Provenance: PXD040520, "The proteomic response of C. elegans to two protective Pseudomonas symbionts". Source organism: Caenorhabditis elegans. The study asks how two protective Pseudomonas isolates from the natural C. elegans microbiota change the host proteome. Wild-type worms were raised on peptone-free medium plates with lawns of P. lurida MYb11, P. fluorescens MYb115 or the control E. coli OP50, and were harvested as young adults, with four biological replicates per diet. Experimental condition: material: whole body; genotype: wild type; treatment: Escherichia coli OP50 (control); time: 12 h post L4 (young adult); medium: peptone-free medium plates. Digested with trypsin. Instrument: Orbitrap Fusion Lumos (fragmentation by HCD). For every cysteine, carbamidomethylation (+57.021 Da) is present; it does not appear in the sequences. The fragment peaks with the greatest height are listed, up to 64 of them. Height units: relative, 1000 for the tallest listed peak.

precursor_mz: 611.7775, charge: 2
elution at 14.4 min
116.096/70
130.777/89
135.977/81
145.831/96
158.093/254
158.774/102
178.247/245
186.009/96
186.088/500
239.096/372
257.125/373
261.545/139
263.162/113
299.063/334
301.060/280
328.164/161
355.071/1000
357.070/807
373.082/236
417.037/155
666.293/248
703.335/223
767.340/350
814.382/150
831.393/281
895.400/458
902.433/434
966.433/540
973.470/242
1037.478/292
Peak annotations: y(8) 966.433 | b(2) 186.088 | y(7) 895.400 | y(8)-CH4SO 902.433 | b(3) 257.125 | y(6) 767.340 | y(9) 1037.478 | a(2) 158.093 | y(5) 666.293 | y(9)-CH4SO 973.470 | b(4) 328.164
Peptide: NAAAQTTNEM(ox)R
Chance of being right: 99%
PTMs: oxidation on M10; Elemental formula: C46H79N17O20S; Theoretical neutral mass: 1221.5408 Da; Error: -0.3 ppm; Intensity explained: 44%; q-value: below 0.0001; Source protein: DUF148 domain-containing protein (CELE_Y47G6A.15, Q65XX4); Residues: 177-187; Protein's organism: Caenorhabditis elegans